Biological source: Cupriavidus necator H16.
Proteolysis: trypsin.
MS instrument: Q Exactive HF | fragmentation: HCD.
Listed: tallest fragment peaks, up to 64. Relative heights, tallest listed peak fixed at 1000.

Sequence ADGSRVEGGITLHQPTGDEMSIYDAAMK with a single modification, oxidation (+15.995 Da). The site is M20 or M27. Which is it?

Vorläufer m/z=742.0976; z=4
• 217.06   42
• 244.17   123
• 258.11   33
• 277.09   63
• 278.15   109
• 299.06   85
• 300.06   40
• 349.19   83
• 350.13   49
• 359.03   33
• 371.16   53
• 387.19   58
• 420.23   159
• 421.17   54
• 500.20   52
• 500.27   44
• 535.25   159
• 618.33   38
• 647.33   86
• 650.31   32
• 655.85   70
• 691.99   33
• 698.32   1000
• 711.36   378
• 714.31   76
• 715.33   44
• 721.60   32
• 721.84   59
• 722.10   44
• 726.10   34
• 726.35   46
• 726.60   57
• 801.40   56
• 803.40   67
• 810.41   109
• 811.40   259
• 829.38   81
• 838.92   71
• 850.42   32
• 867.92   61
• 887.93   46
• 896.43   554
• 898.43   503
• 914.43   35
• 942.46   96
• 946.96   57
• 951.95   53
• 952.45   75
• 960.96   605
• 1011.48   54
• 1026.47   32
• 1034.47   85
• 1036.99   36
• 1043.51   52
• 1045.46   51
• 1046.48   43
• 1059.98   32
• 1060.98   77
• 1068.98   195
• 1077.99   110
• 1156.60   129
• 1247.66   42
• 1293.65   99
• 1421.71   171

The modification resides on M20; written in full, ADGSRVEGGITLHQPTGDEM[+15.9949]SIYDAAMK. The fragment evidence, y4 at 420.23, y7 at 811.40 and y8 at 898.43, agrees with M20 but not with M27.

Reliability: 99%
Marked peaks:
- int DAA, 258.11
- int EM[+15.9949], 277.09
- y2, 278.15
- y3, 349.19
- int YDA, 350.13
- int PTGD, 371.16
- y4, 420.23
- int YDAA, 421.17
- int PTGDE, 500.20
- y5, 535.25
- b13²⁺, 647.33
- y6, 698.32
- b14²⁺, 711.36
- precursor-CH4SO⁴⁺, 726.10
- precursor-CH4SO⁴⁺ 13C, 726.35
- precursor-CH4SO⁴⁺ 13C2, 726.60
- b16-H2O²⁺, 801.40
- b16²⁺, 810.41
- y7, 811.40
- b9, 829.38
- b17²⁺, 838.92
- b18-NH3²⁺, 887.93
- b18²⁺, 896.43
- y8, 898.43
- b10, 942.46
- b19-H2O²⁺, 951.95
- b19-NH3²⁺, 952.45
- b19²⁺, 960.96
- b20²⁺, 1034.47
- b11, 1043.51
- y9, 1045.46
- b21²⁺, 1077.99
- b12, 1156.60
- b13, 1293.65
- b14, 1421.71